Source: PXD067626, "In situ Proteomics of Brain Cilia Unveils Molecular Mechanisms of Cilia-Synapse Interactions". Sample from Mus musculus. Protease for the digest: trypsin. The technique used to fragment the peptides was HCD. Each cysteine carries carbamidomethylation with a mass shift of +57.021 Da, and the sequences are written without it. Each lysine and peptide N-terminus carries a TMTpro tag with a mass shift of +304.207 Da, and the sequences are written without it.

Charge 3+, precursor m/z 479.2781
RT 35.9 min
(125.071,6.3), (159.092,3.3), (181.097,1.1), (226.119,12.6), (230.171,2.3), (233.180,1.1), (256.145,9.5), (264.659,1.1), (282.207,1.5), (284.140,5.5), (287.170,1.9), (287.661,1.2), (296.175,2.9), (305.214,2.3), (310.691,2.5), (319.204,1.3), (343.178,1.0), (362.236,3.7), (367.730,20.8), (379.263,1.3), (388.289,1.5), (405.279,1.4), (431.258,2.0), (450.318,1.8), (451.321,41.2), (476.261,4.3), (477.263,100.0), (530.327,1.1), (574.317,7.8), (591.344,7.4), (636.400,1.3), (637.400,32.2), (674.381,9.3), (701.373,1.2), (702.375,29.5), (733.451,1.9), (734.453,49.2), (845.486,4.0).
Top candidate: GDPQPWK, 0.99
PTMs: only the fixed ones | Molecular formula: C54[13C]14H104N12[15N]4O17 | Monoisotopic mass: 1434.8116 Da | Precursor mass error: +0.6 ppm | Cleavages seen: 6 of 6 | Protein: G protein-regulated inducer of neurite outgrowth 1 (Gprin1, Q3UNH4) | Position in protein: 459-465 | Precursor neutral mass: 1434.812 Da | Residues whose order the peaks leave open: none
Identified fragments:
159.092: imm. W
226.119: int PQ
256.145: int PW-CO
284.140: int PW
305.214: intact tag
310.691: y2-NH3^2
319.204: y2^2
362.236: b1
367.730: y3^2
451.321: y1
477.263: b2
574.317: b3
637.400: y2
674.381: a4
702.375: b4
734.453: y3
845.486: y4-NH3